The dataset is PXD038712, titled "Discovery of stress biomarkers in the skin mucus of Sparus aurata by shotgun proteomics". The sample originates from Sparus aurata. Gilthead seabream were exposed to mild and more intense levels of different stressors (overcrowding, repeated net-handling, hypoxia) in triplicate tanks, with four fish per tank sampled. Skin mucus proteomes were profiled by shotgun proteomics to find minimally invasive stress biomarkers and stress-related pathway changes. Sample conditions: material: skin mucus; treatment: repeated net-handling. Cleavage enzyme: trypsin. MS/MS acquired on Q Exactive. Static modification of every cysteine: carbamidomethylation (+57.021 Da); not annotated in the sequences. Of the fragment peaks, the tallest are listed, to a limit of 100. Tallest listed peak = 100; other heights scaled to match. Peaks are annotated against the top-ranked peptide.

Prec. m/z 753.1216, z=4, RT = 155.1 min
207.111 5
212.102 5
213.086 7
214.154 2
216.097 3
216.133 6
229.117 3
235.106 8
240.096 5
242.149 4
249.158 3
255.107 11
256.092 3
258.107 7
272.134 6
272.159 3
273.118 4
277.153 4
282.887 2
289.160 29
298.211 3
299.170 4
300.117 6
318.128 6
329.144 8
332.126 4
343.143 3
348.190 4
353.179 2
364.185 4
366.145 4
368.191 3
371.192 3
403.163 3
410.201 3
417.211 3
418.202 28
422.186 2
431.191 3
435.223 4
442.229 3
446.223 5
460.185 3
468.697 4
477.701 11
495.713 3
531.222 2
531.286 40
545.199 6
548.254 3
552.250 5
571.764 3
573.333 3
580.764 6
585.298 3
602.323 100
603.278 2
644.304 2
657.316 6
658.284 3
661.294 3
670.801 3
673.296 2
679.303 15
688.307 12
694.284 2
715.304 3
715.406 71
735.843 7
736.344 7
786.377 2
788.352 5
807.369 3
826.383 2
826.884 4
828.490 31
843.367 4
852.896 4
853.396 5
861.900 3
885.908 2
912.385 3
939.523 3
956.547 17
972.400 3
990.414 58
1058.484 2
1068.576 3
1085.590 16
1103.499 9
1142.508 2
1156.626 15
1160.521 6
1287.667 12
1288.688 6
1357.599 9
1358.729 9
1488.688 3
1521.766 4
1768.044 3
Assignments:
289.160,y2 +NR
418.202,y3 +E
531.286,y4 +L
602.323,y5 +A
715.406,y6 +I
828.490,y7 +L
956.547,y8 +Q
1085.590,y9 +E
1156.626,y10 +A
1287.667,y11 +M
1521.766,y13 +YA
318.128,b3 +(ac)-STS
446.223,b4 +K
657.316,b6 +PN
788.352,b7 +M
990.414,b9 +SD
495.713,b9²⁺
1103.499,b10 +L
552.250,b10²⁺
1160.521,b11 +G
580.764,b11²⁺
688.307,b13²⁺ +QS
1488.688,b14 +L
826.383,b15²⁺ +Y
861.900,b16²⁺ +A
272.134,y2-NH3
585.298,y5-NH3
939.523,y8-NH3
213.086,b2-H2O
300.117,b3-H2O
972.400,b9-H2O
1142.508,b11-H2O
1357.599,b13-H2O
679.303,b13-H2O²⁺
735.843,b14-H2O²⁺
852.896,b16-H2O²⁺
207.111,internal YA-CO
212.102,internal PN
214.154,internal QL-CO
216.097,internal QS
216.133,internal SK
229.117,internal DL
235.106,internal YA
240.096,internal EQ-H2O
242.149,internal QL
249.158,internal LY-CO
255.107,internal GQS-H2O
258.107,internal EQ
273.118,internal GQS
277.153,internal LY
298.211,internal LIA
299.170,internal LGQ
329.144,internal AEQ
332.126,internal MAE
343.143,internal PNM
348.190,internal LYA
353.179,internal EQL-H2O
364.185,internal SLY
366.145,internal YAM
371.192,internal EQL
403.163,internal AMAE
435.223,internal SLYA
442.229,internal AEQL
460.185,internal MAEQ
545.199,internal PNMSD
658.284,internal PNMSDL
736.344,b14-H2O²⁺ isotope
826.884,b15²⁺ isotope
853.396,b16-H2O²⁺ isotope
Best hit: (ac)-STSKPNMSDLGQSLYAMAEQLIALENR
Match probability: 99%
Intensity explained: 87%
Backbone bonds with an ion: 20 of 26
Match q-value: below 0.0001
Protein: Complement C1q-like protein 4 (LOC115589657, A0A671W0R3)
Position in protein: 2-28
Residues the ladder does not order: S1-S3, P5-N6, S8-D9, Q12-S13, N26-R27